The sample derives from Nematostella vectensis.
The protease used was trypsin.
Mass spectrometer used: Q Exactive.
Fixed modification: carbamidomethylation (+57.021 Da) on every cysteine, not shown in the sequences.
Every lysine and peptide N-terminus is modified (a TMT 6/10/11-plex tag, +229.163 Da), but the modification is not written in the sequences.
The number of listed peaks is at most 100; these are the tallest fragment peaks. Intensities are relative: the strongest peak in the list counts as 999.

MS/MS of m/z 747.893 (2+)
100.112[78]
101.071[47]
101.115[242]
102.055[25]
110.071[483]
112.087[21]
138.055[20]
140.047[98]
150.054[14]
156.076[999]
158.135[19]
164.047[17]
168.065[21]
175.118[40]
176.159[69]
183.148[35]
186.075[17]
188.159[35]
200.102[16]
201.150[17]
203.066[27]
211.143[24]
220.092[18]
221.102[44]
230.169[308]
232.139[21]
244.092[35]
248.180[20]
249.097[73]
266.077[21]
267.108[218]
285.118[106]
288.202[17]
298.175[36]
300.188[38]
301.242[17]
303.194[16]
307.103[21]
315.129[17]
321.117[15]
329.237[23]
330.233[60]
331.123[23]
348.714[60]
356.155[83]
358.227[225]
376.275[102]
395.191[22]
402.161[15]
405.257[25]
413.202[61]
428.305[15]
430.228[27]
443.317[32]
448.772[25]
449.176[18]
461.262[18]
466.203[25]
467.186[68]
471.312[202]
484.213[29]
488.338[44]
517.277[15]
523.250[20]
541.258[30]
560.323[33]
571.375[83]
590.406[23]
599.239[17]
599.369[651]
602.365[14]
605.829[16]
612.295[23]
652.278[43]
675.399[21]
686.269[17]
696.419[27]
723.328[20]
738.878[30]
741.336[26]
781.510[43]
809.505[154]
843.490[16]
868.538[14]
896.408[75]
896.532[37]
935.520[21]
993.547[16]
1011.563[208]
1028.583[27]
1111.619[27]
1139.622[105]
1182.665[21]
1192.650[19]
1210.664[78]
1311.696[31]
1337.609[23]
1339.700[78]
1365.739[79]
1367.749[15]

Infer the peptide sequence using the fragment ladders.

For the precursor at m/z 747.893 in charge state 2+, the neutral mass is 1493.771 Da.

Reading from the C-terminal end, the y series starts at water plus a proton (19.018):
y1 156.076: +137.058 = H
y2 285.118: +129.042 = E
y3 356.155: +71.037 = A
y4 484.213: +128.058 = Q
y5 599.239: +115.026 = D
y6 686.269: +87.030 = S
y8 896.408: +210.139 = a gap that may be L/I + P (this step gives no order)
What is left from the last y ion to MH+: 598.37 = a gap (residues unknown)

For the b series, read from the N-terminus and start from a proton (1.007):
b1 358.227: +357.220 = Q with the terminal +229.16
b2 471.312: +113.085 = L/I
b3 599.369: +128.057 = Q
b4 696.419: +97.050 = P
b5 809.505: +113.086 = L/I
b6 896.532: +87.027 = S
b7 1011.563: +115.031 = D
b8 1139.622: +128.059 = Q
b9 1210.664: +71.042 = A
b10 1339.700: +129.036 = E
From the last b ion to the whole peptide (MH+ - H2O): 137.07 = H

The sequence assigned to this spectrum is QLQPLSDQAEH, and its computed mass is 1493.768 Da. The masses do not tell L from I, so that choice is not read from the ladders.

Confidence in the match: high
Explained peaks: 101.071 -> immonium Q; 102.055 -> immonium E; 110.071 -> immonium H; 156.076 -> y1; 183.148 -> PL-CO internal; 200.102 -> QA internal; 203.066 -> SD internal; 211.143 -> PL internal; 230.169 -> tag ion; 244.092 -> DQ internal; 267.108 -> y2-H2O; 285.118 -> y2; 298.175 -> PLS internal; 315.129 -> DQA internal; 330.233 -> a1; 331.123 -> SDQ internal; 356.155 -> y3; 358.227 -> b1; 402.161 -> SDQA internal; 413.202 -> PLSD internal; 443.317 -> a2; 466.203 -> y4-H2O; 467.186 -> y4-NH3; 471.312 -> b2; 484.213 -> y4; 541.258 -> PLSDQ internal; 571.375 -> a3; 599.239 -> y5; 599.369 -> b3; 612.295 -> PLSDQA internal; 686.269 -> y6; 696.419 -> b4; 738.878 -> p-H2O²⁺; 781.510 -> a5; 809.505 -> b5; 868.538 -> a6; 896.408 -> y8; 896.532 -> b6; 993.547 -> b7-H2O; 1011.563 -> b7; 1111.619 -> a8; 1139.622 -> b8; 1182.665 -> a9; 1192.650 -> b9-H2O; 1210.664 -> b9; 1339.700 -> b10